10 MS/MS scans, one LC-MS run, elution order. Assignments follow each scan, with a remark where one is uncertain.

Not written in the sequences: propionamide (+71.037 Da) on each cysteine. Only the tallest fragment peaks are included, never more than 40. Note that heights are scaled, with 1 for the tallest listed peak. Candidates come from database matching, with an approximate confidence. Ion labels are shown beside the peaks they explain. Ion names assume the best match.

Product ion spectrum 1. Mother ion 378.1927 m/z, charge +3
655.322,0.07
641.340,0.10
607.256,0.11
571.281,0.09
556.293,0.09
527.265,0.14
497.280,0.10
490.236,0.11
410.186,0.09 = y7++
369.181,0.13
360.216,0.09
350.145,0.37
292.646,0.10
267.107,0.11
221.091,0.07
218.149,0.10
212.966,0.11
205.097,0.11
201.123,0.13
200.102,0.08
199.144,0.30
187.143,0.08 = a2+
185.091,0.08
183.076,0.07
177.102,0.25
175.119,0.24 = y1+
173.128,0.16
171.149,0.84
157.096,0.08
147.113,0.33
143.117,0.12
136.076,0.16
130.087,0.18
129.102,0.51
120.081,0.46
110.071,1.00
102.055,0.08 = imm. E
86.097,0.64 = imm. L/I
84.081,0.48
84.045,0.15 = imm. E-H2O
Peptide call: TLPM[+15.9949]SPPSER with an M+2 precursor
Reliability: 0.25
Lower-ranked matches: AGEVERDLDK with an M+1 precursor (0.20)
Different peptides fit this precursor.

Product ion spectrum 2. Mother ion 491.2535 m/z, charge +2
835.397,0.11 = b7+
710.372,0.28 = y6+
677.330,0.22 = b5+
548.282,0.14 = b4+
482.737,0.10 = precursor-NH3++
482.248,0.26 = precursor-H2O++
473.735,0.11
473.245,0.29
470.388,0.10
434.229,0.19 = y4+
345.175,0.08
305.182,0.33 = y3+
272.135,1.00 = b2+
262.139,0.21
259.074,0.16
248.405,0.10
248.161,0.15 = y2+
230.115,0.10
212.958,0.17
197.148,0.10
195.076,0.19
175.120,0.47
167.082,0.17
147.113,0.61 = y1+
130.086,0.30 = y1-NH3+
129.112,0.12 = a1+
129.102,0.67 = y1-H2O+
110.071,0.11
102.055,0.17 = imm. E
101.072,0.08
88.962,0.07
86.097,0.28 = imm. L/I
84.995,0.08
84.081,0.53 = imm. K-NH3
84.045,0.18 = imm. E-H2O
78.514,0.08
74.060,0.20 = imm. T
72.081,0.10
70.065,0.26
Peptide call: RN[+0.9840]YIEGTK
Reliability: 0.99
Lower-ranked matches: none
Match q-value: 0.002

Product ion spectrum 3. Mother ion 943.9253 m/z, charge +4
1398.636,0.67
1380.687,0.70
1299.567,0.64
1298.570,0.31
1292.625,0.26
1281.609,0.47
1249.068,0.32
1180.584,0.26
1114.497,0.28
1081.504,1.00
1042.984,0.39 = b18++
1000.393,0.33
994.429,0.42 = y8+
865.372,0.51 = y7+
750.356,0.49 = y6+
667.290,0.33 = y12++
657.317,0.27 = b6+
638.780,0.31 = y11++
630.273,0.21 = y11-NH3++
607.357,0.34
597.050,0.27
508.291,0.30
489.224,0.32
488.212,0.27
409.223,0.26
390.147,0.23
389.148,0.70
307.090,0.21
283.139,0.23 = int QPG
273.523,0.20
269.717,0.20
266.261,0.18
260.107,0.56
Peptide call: ADDKVQPGEQCMYILHANPEQGPGQEDSNCVTR with an M+1 precursor
Reliability: 0.55
Lower-ranked matches: none

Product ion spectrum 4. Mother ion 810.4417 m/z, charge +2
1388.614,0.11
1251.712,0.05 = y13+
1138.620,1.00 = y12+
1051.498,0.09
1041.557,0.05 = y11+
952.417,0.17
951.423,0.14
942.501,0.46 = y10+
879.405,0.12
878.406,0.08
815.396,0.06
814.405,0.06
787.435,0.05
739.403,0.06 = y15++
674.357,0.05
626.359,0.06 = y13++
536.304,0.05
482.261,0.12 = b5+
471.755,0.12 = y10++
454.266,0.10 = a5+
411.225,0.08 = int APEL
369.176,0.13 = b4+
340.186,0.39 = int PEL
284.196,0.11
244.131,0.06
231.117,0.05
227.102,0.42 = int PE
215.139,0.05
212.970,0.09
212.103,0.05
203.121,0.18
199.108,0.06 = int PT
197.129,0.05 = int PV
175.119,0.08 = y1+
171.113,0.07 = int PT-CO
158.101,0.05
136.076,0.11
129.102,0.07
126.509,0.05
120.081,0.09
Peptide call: AAPELPVPTSGPLAGSR
Reliability: 0.90
Lower-ranked matches: none
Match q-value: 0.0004

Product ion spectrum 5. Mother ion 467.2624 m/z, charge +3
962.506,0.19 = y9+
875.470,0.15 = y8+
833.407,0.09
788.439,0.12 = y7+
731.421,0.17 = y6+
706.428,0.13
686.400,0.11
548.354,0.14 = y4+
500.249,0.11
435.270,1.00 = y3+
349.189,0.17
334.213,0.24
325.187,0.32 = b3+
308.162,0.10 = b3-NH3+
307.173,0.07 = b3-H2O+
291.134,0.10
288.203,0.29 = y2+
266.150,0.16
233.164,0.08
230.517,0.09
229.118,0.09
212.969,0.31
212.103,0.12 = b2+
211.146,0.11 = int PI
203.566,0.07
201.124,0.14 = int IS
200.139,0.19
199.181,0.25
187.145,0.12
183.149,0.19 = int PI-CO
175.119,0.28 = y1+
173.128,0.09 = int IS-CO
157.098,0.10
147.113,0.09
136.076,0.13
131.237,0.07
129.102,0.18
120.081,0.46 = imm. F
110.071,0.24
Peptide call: NPIISSGNS[-18.0106]LFLR
Reliability: 0.85
Lower-ranked matches: none
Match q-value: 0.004

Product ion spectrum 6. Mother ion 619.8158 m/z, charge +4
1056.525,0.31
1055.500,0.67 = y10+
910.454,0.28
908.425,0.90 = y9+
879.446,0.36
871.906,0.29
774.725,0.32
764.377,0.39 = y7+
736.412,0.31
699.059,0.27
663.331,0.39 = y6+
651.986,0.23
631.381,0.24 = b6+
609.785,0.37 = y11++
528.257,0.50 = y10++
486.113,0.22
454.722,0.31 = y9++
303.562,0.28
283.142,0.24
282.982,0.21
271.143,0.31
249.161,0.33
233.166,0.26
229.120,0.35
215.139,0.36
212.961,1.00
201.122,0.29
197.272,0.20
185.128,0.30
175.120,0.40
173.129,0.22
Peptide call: GPLLHISPAEELYFGSTDSGEKK with an M+1 precursor
Reliability: 0.90
Lower-ranked matches: none
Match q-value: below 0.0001

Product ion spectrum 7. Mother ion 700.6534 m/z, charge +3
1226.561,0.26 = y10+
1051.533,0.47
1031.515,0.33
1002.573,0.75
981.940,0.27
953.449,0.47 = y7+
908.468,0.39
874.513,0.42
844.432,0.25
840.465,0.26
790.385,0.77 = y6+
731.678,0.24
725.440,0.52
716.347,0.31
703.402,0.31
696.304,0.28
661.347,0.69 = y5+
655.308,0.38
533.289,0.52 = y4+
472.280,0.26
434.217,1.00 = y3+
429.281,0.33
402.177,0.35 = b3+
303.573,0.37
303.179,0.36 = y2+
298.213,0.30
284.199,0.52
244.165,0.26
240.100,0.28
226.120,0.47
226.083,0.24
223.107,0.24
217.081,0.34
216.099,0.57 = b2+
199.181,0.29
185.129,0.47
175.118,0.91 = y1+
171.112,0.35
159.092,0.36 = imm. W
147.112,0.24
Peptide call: TNWFEPVGSEYQ[+0.9840]QVMQR
Reliability: 0.98
Lower-ranked matches: none
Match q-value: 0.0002

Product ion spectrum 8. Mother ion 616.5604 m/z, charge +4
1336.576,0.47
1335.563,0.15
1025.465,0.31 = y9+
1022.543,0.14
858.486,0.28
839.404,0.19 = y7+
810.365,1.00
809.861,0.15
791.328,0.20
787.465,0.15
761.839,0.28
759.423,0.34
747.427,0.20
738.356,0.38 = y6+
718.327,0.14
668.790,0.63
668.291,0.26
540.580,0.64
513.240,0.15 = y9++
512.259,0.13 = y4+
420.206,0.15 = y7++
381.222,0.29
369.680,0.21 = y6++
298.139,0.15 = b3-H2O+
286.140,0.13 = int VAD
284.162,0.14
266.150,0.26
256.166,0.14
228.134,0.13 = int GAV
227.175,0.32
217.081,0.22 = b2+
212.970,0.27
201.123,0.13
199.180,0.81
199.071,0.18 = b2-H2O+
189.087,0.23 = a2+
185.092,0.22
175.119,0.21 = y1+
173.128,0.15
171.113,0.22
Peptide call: DTVTCVGHIIGAVVADTPEHAER with an M+2 precursor
Reliability: 0.90
Lower-ranked matches: none
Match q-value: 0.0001

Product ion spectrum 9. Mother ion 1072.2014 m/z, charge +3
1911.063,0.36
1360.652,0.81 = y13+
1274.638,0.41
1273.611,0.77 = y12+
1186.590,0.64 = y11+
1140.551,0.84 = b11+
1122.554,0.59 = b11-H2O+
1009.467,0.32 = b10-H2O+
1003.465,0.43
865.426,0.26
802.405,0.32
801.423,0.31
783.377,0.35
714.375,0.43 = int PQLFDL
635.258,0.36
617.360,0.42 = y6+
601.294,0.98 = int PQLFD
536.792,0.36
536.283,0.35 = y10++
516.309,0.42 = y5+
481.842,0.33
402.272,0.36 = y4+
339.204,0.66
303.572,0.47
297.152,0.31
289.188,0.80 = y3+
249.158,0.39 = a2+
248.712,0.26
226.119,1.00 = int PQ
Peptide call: YIAYSDGASVLPQLFDLSSDPDELTNIAAK with an M+1 precursor
Reliability: 0.90
Lower-ranked matches: none
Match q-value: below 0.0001

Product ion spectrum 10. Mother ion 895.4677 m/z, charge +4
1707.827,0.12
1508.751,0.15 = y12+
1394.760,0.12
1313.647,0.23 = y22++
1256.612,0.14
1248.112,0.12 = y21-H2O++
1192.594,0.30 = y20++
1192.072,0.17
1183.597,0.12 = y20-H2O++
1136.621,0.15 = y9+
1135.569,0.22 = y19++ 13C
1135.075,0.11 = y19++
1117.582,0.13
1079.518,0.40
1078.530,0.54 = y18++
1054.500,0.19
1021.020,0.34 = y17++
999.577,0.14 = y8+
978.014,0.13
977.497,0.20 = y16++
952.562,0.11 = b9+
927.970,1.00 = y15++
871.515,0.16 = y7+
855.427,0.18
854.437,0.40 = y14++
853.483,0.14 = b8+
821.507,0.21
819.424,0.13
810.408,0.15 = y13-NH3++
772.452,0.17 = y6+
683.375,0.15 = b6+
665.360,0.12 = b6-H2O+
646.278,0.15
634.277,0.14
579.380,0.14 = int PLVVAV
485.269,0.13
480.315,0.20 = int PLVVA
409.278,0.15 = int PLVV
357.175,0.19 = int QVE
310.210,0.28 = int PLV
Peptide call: ELMPLVVAVLEN[+0.9840]LDSVFAQDQEHQVELELLR with an M+1 precursor
Reliability: 0.70
Lower-ranked matches: ELMPLVVAVLENLDSVFAQDQEHQVELELLR with an M+2 precursor (0.20)
A deamidated peptide is hard to tell from a heavier isotope of the unmodified one.

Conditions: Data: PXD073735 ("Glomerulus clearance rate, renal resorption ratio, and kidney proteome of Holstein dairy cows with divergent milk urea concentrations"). Organism: Bos taurus. Kidney cortex and medulla powder was lysed, separated by SDS-PAGE, and each lane cut into 10 slices for in-gel trypsin digestion. Peptides were run on EASY-nLC 1200 C18 nanoLC with a Q Exactive HF Orbitrap; slice data merged per animal. Digested with trypsin. Mass spectrometer used: Q Exactive HF.